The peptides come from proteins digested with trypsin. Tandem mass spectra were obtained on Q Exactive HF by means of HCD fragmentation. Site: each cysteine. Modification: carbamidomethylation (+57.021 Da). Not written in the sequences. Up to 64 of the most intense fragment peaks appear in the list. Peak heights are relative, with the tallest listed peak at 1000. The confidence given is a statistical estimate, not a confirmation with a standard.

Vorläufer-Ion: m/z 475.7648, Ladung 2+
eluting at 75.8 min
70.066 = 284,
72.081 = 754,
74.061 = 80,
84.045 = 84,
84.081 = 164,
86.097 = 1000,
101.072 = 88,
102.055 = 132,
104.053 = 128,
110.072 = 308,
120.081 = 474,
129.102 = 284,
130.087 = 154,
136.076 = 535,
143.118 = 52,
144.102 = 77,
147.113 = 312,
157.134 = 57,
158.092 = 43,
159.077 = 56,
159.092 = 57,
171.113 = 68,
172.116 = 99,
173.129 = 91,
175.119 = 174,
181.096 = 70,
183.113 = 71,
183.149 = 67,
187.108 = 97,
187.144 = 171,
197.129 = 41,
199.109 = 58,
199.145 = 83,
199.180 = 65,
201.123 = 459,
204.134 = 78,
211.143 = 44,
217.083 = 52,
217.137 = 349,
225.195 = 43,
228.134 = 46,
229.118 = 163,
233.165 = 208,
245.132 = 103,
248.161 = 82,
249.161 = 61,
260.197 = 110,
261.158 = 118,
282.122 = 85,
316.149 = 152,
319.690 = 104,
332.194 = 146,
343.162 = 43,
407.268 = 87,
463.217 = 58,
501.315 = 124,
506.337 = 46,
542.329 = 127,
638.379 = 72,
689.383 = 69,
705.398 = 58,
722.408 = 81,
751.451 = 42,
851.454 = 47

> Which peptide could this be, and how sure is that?
VETDVFIK
How sure: very strong

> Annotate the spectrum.
72.081 → imm V
74.061 → imm T
84.045 → imm E-H2O
84.081 → imm K-NH3
86.097 → imm L/I
102.055 → imm E
120.081 → imm F
129.102 → y1-H2O
130.087 → y1-NH3
147.113 → y1
201.123 → a2
229.118 → b2
260.197 → y2
316.149 → int(TDV)
407.268 → y3
463.217 → int(TDVF)
506.337 → y4
722.408 → y6
851.454 → y7

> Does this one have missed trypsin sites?
No.

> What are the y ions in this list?
y1, y2, y3, y4, y6 and y7.